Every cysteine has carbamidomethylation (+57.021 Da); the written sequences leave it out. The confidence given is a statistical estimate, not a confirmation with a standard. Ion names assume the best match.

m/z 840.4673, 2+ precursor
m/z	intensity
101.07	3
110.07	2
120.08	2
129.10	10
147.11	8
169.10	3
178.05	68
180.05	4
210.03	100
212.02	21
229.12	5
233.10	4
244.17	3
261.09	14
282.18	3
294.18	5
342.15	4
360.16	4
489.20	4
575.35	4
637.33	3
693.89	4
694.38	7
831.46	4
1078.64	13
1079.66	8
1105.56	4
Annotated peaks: b2 (261.09) | y9 (1078.64) | y1-H2O (129.10) | y1 (147.11) | y2 (294.18) | a2 (233.10) | b12(2+) (693.89) | y5 (575.35) | b3-H2O (342.15) | b4 (489.20) | b3 (360.16) | precursor-H2O(2+) (831.46) | b11(2+) (637.33) | PAL internal (282.18) | immonium F (120.08) | immonium H (110.07)
Shortlist:
  EMVELPLRHPALFK: 99%
Modified residues: none | Formula: C78H126N20O19S | Theoretical neutral mass: 1678.9229 Da | Precursor error: -1.7 ppm | Intensity explained: 28% | Protein: Transitional endoplasmic reticulum ATPase (VCP, P55072) | Protein positions: 218-231

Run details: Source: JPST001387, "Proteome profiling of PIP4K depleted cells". The sample was taken from Homo sapiens. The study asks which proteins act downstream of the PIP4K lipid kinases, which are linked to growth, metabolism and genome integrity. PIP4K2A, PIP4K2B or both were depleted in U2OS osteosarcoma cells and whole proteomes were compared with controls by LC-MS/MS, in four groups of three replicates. Sample conditions: strain: U2OS; material: cells. Proteolysis: trypsin. Note that the instrument was Q Exactive.